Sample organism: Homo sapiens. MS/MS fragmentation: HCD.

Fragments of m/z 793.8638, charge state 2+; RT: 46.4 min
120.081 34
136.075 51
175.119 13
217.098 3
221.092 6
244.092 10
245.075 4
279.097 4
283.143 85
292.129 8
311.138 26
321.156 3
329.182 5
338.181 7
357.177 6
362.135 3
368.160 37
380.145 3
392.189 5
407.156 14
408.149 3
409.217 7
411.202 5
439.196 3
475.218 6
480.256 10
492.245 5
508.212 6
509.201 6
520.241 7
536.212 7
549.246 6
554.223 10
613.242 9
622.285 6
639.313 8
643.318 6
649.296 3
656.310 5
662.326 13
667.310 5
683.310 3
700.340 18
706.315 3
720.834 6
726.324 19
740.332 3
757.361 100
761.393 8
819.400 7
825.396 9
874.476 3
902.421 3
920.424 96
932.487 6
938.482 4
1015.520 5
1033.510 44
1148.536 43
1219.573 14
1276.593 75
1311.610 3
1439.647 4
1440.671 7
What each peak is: {"y1 +R": 175.119, "y2 +Y": 338.181, "y3 +A": 409.217, "y4 +A": 480.256, "y5 +Y": 643.318, "y6 +G": 700.340, "y7 +G": 757.361, "y8 +Y": 920.424, "y9 +L": 1033.510, "y10 +D": 1148.536, "y11 +A": 1219.573, "y12 +G": 1276.593, "y13 +Y": 1439.647, "b2 +FY": 311.138, "b3 +G": 368.160, "b4 +A": 439.196, "b5 +D": 554.223, "b6 +L": 667.310, "y2-NH3": 321.156, "y3-NH3": 392.189, "y6-NH3": 683.310, "y7-NH3": 740.332, "b5-H2O": 536.212, "b6-H2O": 649.296, "a2": 283.143, "a4": 411.202, "a6": 639.313, "internal-YG": 221.092, "internal-GAD": 244.092, "internal-YGA": 292.129, "internal-GADL": 357.177, "internal-YGAD": 407.156, "immonium F": 120.081, "immonium Y": 136.075}
ID: FYGADLYGGYAAYR, probability 0.50; else FYGADIYGGYAAYR, probability 0.50
Measured neutral mass: 1585.713 Da